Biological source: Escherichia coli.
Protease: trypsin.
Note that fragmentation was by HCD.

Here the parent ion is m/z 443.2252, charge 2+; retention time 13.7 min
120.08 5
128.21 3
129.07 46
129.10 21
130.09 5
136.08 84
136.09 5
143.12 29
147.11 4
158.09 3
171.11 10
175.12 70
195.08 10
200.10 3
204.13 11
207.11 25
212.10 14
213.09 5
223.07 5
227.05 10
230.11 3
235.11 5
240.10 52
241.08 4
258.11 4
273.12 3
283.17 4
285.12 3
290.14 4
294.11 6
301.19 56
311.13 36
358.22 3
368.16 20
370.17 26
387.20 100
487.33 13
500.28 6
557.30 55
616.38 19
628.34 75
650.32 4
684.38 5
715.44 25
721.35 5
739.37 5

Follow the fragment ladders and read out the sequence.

For precursor m/z 443.2252 and charge 2+: neutral mass 884.436 Da.

y series, read from the C-terminus, starting from water plus a proton (19.018):
y1 175.12: +156.10 = R
y2 290.14: +115.02 = D
y3 387.20: +97.06 = P
y4 500.28: +113.08 = L/I
y5 557.30: +57.02 = G
y6 628.34: +71.04 = A
From the last y ion to the whole peptide (MH+): 257.10 = a gap, perhaps A + W, or C(+57.02) + P, or E + Q

From these steps alone: (257.10 Da)AGLPDR. I and L are not distinguished.

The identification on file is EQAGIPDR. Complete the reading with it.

- EQ: calculated 257.101, observed 257.10
The whole peptide comes to 884.435 Da, against 884.436 measured.

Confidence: 99%
Peak labels: 175.12 -> y1+ +R, 290.14 -> y2+ +D, 387.20 -> y3+ +P, 500.28 -> y4+ +I, 557.30 -> y5+ +G, 628.34 -> y6+ +A, 258.11 -> b2+ +EQ, 158.09 -> y1-NH3+, 273.12 -> y2-NH3+, 370.17 -> y3-NH3+, 240.10 -> b2-H2O+, 241.08 -> b2-NH3+, 311.13 -> b3-H2O+, 368.16 -> b4-H2O+, 230.11 -> a2+, 129.07 -> internal-AG, 143.12 -> internal-GI-CO, 171.11 -> internal-GI, 200.10 -> internal-QA, 213.09 -> internal-PD